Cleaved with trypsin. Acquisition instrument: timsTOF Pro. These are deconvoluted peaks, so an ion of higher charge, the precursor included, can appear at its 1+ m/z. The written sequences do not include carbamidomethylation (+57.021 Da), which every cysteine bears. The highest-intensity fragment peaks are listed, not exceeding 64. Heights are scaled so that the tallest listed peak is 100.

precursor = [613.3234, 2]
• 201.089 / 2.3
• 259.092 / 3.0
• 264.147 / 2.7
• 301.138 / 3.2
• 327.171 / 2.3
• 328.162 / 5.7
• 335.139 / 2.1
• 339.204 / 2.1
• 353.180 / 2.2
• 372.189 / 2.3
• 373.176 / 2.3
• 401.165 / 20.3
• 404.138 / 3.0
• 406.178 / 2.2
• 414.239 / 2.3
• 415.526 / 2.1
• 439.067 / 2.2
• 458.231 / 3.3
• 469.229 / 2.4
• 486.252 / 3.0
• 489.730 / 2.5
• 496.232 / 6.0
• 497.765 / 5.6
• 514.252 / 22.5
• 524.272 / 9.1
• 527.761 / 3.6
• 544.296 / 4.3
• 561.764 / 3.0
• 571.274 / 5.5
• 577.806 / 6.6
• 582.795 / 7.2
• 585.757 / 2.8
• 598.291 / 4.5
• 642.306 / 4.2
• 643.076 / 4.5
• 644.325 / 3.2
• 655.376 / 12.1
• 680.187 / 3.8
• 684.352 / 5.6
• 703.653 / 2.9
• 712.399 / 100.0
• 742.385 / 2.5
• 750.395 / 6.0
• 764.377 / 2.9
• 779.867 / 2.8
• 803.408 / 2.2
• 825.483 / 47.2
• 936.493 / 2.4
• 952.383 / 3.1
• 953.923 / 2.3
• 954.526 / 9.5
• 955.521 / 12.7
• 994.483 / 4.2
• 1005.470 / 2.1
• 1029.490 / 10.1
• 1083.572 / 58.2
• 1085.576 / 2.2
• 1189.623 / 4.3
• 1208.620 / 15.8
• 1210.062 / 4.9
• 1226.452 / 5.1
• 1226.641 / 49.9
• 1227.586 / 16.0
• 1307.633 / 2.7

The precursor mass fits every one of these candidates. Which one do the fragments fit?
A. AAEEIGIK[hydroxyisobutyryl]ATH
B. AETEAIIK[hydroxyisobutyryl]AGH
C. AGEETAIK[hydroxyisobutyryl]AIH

The answer is A, AAEEIGIK[hydroxyisobutyryl]ATH.

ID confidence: strong, 90%
What each peak is: {"259.092": "int. EE", "328.162": "y3", "401.165": "b4", "514.252": "b5", "571.274": "b6", "577.806": "y10 2+", "655.376": "y5", "684.352": "b7", "712.399": "y6", "825.483": "y7", "954.526": "y8", "1083.572": "y9"}